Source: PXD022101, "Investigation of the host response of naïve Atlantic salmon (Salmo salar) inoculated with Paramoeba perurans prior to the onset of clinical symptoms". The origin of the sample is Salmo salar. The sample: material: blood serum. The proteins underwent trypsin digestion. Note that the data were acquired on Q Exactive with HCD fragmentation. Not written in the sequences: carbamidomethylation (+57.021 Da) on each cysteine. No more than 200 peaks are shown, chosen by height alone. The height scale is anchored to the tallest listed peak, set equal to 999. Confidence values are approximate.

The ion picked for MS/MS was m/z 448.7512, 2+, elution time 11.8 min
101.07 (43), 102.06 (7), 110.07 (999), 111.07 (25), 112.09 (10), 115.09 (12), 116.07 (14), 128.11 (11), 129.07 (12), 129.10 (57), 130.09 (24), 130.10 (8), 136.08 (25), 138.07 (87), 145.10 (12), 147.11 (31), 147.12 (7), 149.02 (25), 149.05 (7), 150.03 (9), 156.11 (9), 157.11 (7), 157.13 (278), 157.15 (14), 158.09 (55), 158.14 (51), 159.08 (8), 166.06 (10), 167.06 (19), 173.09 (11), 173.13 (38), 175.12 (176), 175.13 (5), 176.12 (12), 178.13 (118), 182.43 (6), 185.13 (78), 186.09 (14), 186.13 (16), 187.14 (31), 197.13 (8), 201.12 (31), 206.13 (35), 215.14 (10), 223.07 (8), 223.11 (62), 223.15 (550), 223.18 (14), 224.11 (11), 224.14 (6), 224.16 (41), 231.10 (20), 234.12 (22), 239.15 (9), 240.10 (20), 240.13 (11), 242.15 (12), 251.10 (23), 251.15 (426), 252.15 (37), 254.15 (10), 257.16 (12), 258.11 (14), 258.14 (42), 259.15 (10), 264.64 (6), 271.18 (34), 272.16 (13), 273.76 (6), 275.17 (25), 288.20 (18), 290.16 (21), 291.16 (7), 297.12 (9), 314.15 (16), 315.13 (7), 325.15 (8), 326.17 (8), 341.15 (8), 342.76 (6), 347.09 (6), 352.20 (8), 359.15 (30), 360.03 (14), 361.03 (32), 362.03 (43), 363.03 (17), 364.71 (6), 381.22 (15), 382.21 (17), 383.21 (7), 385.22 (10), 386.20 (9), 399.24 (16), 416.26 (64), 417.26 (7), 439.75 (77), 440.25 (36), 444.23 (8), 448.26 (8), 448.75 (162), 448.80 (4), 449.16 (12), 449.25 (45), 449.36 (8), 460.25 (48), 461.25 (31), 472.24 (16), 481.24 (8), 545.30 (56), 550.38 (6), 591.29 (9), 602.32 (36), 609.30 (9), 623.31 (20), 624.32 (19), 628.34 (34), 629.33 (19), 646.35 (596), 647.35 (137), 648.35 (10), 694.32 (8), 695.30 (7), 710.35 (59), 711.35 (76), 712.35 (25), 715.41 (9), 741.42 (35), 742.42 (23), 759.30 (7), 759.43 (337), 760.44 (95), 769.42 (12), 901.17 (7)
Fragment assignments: 175.12 = y1 +R | 288.20 = y2 +L | 416.26 = y3 +Q | 545.30 = y4 +E | 646.35 = y5 +T | 759.43 = y6 +L | 251.15 = b2 +HL | 352.20 = b3 +T | 481.24 = b4 +E | 609.30 = b5 +Q | 157.11 = y1-H2O | 158.09 = y1-NH3 | 271.18 = y2-NH3 | 399.24 = y3-NH3 | 264.64 = y4-NH3++ | 628.34 = y5-H2O | 629.33 = y5-NH3 | 741.42 = y6-H2O | 591.29 = b5-H2O | 223.15 = a2 | 439.75 = prec-H2O++ | 448.75 = prec++ | 187.14 = int LT-CO | 197.13 = int LT-H2O | 215.14 = int LT | 231.10 = int TE | 240.10 = int EQ-H2O | 242.15 = int QL | 258.11 = int EQ | 341.15 = int TEQ-H2O | 359.15 = int TEQ | 472.24 = int LTEQ | 101.07 = imm Q | 102.06 = imm E | 110.07 = imm H | 112.09 = imm R-NH3 | 111.07 = imm H M+1 | 176.12 = y1 M+1 | 252.15 = b2 M+1 | 417.26 = y3 M+1 | 440.25 = prec-H2O++ M+1 | 449.25 = prec++ M+1 | 647.35 = y5 M+1 | 648.35 = y5 M+2 | 742.42 = y6-H2O M+1 | 760.44 = y6 M+1
Best match: HLTEQLR
Match confidence: near certain, 99%
Next best: none
Theoretical neutral mass: 895.4876 Da
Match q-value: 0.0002
Measured neutral mass: 895.488 Da
Probably co-isolated: ALSYGQQK, 2+, precursor 447.74. Ions: 147.11 = y1 | 185.13 = b2 | 272.16 = b3 | 275.17 = y2 | 460.25 = y4 | 623.31 = y5 | 710.35 = y6